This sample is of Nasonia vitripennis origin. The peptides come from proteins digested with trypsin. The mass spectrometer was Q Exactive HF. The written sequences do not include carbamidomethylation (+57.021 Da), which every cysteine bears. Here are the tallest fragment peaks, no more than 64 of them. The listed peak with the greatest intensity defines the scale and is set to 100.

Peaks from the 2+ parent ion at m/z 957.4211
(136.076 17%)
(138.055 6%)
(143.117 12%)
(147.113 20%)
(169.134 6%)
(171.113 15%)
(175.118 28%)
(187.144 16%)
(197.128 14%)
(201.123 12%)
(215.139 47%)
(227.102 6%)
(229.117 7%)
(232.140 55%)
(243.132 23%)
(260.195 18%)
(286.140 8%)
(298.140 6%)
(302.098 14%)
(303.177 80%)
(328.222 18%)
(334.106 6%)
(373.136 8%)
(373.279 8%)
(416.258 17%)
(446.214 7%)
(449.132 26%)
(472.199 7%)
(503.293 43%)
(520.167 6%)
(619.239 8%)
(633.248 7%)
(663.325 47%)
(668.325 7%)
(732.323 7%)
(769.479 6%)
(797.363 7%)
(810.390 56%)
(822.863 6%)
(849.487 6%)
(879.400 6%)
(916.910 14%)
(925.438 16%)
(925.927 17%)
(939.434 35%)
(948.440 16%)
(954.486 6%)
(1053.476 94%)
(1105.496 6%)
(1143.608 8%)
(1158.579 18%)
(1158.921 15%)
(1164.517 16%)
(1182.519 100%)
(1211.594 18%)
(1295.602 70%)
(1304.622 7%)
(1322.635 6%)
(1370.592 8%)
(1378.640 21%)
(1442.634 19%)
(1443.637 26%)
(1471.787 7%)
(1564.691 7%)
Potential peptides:
  VADGEM[Oxidation]LENEFCSIAGR - near certain, 99%
Molecular formula: C78H124N22O30S2; Mass error: -1.0 ppm; Share of listed intensity explained: 72%; Bonds covered: 14 of 16; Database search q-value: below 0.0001; Protein's organism: Nasonia vitripennis; Residues whose order the peaks leave open: V1-A2, G4-E5
Peak annotations:
  143.117 a2
  171.113 b2
  175.118 y1
  201.123 SI internal
  215.139 LE-CO internal
  232.140 y2
  243.132 LE internal
  286.140 b3
  302.098 DGE internal
  303.177 y3
  334.106 GEM[Oxidation] internal
  373.136 ENE internal
  416.258 y4
  449.132 DGEM[Oxidation] internal
  472.199 b5
  503.293 y5
  619.239 b6
  663.325 y6
  668.325 b7-CH4SO
  732.323 b7
  797.363 b8-CH4SO
  810.390 y7
  939.434 y8
  1053.476 y9
  1164.517 y10-H2O
  1182.519 y10
  1295.602 y11
  1378.640 y12-CH4SO
  1442.634 y12
  1443.637 y12 M+1